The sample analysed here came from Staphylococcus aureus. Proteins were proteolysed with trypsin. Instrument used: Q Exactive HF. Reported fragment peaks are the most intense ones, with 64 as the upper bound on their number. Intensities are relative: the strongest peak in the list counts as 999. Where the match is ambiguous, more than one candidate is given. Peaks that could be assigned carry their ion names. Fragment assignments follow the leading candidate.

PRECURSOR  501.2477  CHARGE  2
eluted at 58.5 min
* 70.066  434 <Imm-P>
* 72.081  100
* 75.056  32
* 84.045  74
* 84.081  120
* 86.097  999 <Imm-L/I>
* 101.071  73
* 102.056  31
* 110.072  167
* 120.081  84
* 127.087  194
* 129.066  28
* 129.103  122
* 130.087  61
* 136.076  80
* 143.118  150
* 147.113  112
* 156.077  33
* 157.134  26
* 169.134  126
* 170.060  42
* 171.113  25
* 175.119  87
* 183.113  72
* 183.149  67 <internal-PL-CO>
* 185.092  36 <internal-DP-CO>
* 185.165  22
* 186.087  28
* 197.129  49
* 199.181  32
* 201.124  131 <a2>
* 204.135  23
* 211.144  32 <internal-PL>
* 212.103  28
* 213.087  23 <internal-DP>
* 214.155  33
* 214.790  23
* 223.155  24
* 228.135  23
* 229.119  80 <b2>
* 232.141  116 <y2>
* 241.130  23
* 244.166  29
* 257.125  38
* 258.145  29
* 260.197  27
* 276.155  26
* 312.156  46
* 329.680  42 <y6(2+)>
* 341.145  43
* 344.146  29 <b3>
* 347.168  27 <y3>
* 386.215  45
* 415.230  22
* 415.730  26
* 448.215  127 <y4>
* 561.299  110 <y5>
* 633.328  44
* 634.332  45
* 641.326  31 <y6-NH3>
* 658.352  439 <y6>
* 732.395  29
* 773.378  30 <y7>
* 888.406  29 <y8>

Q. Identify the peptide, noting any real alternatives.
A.
* IDDPLTDRG	99%

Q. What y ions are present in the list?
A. y2, y3, y4, y5, y6, y7 and y8.